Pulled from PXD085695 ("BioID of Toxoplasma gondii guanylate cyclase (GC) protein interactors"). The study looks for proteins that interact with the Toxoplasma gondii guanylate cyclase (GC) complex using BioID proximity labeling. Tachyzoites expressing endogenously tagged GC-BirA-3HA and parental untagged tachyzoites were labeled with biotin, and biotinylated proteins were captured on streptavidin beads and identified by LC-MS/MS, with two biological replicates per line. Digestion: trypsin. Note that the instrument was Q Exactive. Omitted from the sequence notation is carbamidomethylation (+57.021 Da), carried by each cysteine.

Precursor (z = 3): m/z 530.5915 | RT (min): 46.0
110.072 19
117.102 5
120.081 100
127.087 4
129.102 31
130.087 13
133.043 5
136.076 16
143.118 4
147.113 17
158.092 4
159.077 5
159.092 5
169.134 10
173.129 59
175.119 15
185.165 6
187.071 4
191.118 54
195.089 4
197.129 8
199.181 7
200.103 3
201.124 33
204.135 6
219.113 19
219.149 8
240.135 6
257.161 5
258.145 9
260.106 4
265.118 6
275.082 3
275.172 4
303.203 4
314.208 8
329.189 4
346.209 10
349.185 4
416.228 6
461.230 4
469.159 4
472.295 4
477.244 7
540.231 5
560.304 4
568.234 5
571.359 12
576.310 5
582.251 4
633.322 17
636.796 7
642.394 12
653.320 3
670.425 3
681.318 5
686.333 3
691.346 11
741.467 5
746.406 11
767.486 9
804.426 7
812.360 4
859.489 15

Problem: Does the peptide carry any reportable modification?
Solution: Nope.

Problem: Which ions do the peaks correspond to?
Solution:
147.113	y1 +K
275.172	y2 +Q
346.209	y3 +A
560.304	y5 +VD
691.346	y6 +M
804.426	y7 +I
636.796	y11^2
686.333	y12^2 +V
219.113	b2 +AF
129.102	y1-18
130.087	y1-17
257.161	y2-18
258.145	y2-17
191.118	a2
159.077	internal-DA-28
187.071	internal-DA
195.089	internal-GH
200.103	internal-AQ
260.106	internal-VC
275.082	internal-CN
469.159	internal-CNGH
110.072	imm. H
120.081	imm. F
133.043	imm. C(cam)

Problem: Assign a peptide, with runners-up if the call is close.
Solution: AFVCNGHIMVDAQK (prob. 0.99)
Further peaks fit a co-eluting peptide: TVLLGDASVGK, 2+, precursor 530.31. Ions: b2 201.124, y2 204.135, y3 303.203, b3 314.208, y7 633.322, y8 746.406, y9 859.489